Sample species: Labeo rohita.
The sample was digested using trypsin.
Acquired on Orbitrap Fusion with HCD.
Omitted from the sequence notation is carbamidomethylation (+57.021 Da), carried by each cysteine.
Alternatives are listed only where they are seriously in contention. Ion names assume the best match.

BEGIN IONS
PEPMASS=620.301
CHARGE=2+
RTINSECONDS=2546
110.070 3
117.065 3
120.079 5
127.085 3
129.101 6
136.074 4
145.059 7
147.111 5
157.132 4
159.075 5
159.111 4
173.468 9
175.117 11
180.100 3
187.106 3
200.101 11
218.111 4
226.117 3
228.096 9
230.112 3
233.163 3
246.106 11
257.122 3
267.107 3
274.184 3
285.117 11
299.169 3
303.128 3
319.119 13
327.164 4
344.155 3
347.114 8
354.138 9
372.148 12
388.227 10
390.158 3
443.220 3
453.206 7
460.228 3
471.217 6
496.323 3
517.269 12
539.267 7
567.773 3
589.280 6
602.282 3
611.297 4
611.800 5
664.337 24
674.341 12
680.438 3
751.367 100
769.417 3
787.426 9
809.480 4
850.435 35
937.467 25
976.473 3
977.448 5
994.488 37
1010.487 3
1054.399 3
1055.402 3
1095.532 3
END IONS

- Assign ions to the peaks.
  117.065: a_2; 120.079: imm(F); 145.059: b_2; 159.075: int(GT); 159.111: int(SV-CO); 175.117: y_1; 187.106: int(SV); 218.111: a_3; 228.096: b_3-H2O; 246.106: b_3; 274.184: y_2; 285.117: b_4-H2O; 303.128: b_4; 372.148: b_5-H2O; 388.227: y_3; 390.158: b_5; 460.228: y_8-H2O++; 471.217: b_6-H2O; 517.269: y_4; 539.267: y_10-H2O++; 567.773: y_11-H2O++; 611.297: precursor-H2O++; 611.800: precursor-H2O++ 13C; 664.337: y_5; 751.367: y_6; 850.435: y_7; 937.467: y_8; 976.473: y_9-H2O; 994.488: y_9; 1095.532: y_10

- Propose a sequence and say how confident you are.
  SGTGSVSFENVR - 99%

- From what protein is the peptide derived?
  Calcium-binding mitochondrial carrier Aralar1-like protein (ROHU_000345, A0A498P3L6), residues 361 to 372 (shared; other genes: 1).